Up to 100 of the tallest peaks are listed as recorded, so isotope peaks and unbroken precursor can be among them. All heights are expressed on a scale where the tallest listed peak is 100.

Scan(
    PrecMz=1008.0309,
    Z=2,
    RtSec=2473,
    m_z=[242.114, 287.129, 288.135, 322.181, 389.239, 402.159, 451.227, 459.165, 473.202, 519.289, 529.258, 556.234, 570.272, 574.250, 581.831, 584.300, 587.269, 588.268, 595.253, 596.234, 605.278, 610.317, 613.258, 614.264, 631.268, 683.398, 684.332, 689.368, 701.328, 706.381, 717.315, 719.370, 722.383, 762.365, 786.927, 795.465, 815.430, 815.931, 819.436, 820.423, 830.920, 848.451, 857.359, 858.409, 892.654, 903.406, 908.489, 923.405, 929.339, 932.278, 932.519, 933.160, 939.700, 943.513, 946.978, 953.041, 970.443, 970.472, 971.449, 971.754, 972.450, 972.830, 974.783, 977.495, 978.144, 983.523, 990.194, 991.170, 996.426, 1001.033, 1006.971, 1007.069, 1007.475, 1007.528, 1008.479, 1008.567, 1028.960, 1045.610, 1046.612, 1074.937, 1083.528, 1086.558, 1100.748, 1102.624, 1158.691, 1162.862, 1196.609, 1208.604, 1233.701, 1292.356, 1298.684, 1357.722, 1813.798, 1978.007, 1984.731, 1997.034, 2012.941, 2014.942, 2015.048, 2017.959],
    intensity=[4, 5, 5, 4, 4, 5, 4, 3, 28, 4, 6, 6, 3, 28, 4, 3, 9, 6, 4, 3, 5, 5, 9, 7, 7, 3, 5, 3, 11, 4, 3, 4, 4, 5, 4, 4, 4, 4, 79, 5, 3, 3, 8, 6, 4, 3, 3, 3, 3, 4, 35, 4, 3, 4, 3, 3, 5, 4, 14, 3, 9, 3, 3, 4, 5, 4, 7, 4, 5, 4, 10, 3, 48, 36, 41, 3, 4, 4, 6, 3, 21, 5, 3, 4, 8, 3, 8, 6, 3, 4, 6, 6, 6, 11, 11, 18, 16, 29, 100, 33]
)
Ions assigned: 322.181 (y2 +FR) | 451.227 (y3 +E) | 722.383 (y6 +ASI) | 819.436 (y7 +P) | 932.519 (y8 +L) | 1045.610 (y9 +I) | 1158.691 (y10 +L) | 287.129 (b2 +[Carbamidomethyl]-TQ) | 402.159 (b3 +D) | 473.202 (b4 +A) | 574.250 (b5 +T) | 631.268 (b6 +G) | 857.359 (b8 +PE) | 970.443 (b9 +L) | 1083.528 (b10 +I) | 1196.609 (b11 +L) | 556.234 (b5-H2O) | 613.258 (b6-H2O) | 2015.048 (p)
Peptide matches:
1) [Carbamidomethyl]-TQDATGPELILPASIEFR [75%]

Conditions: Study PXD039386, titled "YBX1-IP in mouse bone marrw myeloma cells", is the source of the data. Material from Mus musculus was analysed. Sample details: material: bone marrow myeloma cells; treatment: immunoprecipitation with anti-YBX1 antibody; extract: YBX1 immunoprecipitate, in-gel trypsin digest. Proteins were proteolysed with trypsin. Run on Q Exactive HF, fragmented with CID.